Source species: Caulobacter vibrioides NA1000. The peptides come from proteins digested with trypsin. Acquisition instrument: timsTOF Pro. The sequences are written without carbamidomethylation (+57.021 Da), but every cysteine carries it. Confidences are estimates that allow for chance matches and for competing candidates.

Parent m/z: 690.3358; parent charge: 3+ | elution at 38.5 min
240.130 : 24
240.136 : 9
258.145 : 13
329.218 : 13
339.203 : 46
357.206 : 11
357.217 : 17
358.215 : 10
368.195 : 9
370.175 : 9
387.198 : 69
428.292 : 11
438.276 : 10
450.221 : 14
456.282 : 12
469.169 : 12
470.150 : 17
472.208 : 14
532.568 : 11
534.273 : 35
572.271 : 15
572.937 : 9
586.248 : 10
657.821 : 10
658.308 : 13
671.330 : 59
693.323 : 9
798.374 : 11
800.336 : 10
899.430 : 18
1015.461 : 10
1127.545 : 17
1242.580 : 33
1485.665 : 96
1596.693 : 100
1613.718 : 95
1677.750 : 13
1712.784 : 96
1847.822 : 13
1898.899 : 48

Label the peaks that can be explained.
mz,ion
387.198,y3 +PDR
534.273,y4 +F
671.330,y5 +H
899.430,y7 +LD
450.221,y7^2
1127.545,y9 +LD
1242.580,y10 +D
1485.665,y13 +GDA
1613.718,y14 +Q
1712.784,y15 +V
1898.899,y17 +SV
258.145,b3 +GLS
357.217,b4 +V
456.282,b5 +V
370.175,y3-NH3
1596.693,y14-NH3
798.374,y14-H2O^2
240.136,b3-H2O
339.203,b4-H2O
438.276,b5-H2O
329.218,a4

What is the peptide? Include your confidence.
GLSVVQGDADLDLDHFPDR
Certainty: 0.99

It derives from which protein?
Methyltransferase (CCNA_00558, A0A0H3C502), residues 61 to 79.

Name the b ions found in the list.
b3, b4 and b5.

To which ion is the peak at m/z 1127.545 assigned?
The ion observed at m/z 1127.545 is y9. It represents the last 9 residues (LDLDHFPDR), charge 1+.